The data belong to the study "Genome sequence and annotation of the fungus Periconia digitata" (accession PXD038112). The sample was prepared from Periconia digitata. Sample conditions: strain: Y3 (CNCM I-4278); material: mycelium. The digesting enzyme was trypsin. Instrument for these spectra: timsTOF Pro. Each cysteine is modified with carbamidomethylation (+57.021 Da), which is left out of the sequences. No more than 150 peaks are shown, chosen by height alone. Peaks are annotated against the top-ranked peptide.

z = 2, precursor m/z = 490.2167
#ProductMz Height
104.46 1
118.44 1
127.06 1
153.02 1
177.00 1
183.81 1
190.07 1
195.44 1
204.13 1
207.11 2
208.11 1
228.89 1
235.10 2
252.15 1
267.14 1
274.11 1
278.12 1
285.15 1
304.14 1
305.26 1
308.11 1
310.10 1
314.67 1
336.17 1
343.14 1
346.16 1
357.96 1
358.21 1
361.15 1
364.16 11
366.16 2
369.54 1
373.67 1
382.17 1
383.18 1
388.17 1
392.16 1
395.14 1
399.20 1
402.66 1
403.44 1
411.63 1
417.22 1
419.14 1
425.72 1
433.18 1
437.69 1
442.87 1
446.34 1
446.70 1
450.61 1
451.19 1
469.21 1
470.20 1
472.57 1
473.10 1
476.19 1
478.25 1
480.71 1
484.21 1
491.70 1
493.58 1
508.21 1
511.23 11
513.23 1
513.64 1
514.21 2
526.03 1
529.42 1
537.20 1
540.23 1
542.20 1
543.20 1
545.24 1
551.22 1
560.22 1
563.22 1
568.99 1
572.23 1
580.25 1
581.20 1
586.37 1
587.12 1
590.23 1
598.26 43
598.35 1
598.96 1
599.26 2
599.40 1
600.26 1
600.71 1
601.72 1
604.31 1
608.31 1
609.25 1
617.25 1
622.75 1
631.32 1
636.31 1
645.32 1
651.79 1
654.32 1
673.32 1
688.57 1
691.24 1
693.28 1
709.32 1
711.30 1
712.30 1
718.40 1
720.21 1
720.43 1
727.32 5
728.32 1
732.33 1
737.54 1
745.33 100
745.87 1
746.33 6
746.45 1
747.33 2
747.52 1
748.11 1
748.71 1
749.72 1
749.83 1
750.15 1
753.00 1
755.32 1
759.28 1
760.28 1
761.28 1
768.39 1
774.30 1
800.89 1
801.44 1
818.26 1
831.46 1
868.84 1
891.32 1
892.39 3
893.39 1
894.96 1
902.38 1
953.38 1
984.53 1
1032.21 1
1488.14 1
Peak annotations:
y2 204.13
a2 207.11
b2 235.10
int(FC) 308.11
y3 364.16
b3 382.17
b3 13C 383.18
int(SFC) 395.14
y7-H2O++ 437.69
y7++ 446.70
b4-H2O 451.19
y4 511.23
int(FSFC) 542.20
int(FSFC) 13C 543.20
y5-H2O 580.25
y5 598.26
y5 13C 599.26
y5 13C2 600.26
y6 745.33
y6 13C 746.33
y6 13C2 747.33
y7 892.39
Leading candidate: SFFSFCGK [99%]
PTMs: only the fixed ones; Error: -8.3 ppm; Intensity explained: 80%; Backbone bonds with an ion: 6 of 7; Residues whose order the peaks leave open: G7-K8